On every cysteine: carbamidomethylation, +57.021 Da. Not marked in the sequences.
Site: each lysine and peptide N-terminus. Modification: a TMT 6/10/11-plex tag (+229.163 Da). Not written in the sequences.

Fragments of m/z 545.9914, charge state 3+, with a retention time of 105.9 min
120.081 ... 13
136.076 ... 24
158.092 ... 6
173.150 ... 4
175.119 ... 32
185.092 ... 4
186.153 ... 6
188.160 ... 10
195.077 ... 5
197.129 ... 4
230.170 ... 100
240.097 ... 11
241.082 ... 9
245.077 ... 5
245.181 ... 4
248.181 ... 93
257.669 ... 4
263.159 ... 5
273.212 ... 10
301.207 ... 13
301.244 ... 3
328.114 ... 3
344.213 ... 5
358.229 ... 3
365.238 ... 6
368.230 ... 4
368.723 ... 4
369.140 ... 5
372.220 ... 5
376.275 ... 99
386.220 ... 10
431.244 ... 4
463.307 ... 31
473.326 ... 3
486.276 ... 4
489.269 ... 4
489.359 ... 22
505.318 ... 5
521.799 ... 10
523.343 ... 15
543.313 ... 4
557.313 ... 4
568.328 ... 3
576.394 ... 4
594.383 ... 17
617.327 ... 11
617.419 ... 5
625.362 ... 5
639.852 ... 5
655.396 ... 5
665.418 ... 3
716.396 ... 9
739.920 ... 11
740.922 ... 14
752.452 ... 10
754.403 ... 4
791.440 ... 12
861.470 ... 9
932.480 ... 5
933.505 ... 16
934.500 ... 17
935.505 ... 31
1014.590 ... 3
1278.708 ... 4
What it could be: {"QRQEISAAFK": 0.99}
Modified residues: only the fixed ones
Precursor error: +0.8 ppm
Intensity explained: 37%
Backbone bonds with an ion: 8 of 9
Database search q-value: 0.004
Protein match: Annexin A5 (ANXA5, P08758)
Precursor neutral mass: 1634.952 Da
Residues whose order the peaks leave open: Q3-E4
Peak annotations:
120.081 ... 13 F immonium
136.076 ... 24 n/a
158.092 ... 6 n/a
173.150 ... 4 n/a
175.119 ... 32 n/a
185.092 ... 4 n/a
186.153 ... 6 n/a
188.160 ... 10 n/a
195.077 ... 5 n/a
197.129 ... 4 n/a
230.170 ... 100 intact tag
240.097 ... 11 n/a
241.082 ... 9 n/a
245.077 ... 5 n/a
245.181 ... 4 n/a
248.181 ... 93 n/a
257.669 ... 4 b2(2+)
263.159 ... 5 n/a
273.212 ... 10 n/a
301.207 ... 13 n/a
301.244 ... 3 n/a
328.114 ... 3 n/a
344.213 ... 5 n/a
358.229 ... 3 b1
365.238 ... 6 n/a
368.230 ... 4 n/a
368.723 ... 4 n/a
369.140 ... 5 n/a
372.220 ... 5 n/a
376.275 ... 99 y1
386.220 ... 10 b4(2+)
431.244 ... 4 n/a
463.307 ... 31 n/a
473.326 ... 3 n/a
486.276 ... 4 b6(2+)
489.269 ... 4 n/a
489.359 ... 22 n/a
505.318 ... 5 n/a
521.799 ... 10 b7(2+)
523.343 ... 15 y2
543.313 ... 4 n/a
557.313 ... 4 b8(2+)
568.328 ... 3 n/a
576.394 ... 4 n/a
594.383 ... 17 y3
617.327 ... 11 n/a
617.419 ... 5 n/a
625.362 ... 5 b3-17
639.852 ... 5 n/a
655.396 ... 5 n/a
665.418 ... 3 y4
716.396 ... 9 n/a
739.920 ... 11 n/a
740.922 ... 14 n/a
752.452 ... 10 y5
754.403 ... 4 b4-17
791.440 ... 12 n/a
861.470 ... 9 n/a
932.480 ... 5 n/a
933.505 ... 16 n/a
934.500 ... 17 n/a
935.505 ... 31 n/a
1014.590 ... 3 n/a
1278.708 ... 4 n/a

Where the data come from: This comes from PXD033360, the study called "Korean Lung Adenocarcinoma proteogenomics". Source species: Homo sapiens. Sample details: material: lung tissue; clinical group: never-smoker lung adenocarcinoma without EGFR or ALK alteration; extract: tryptic peptides, high-pH reversed-phase fraction, global proteome; fraction: 23. Digestion protease: trypsin. How were the spectra acquired? On Q Exactive, using HCD.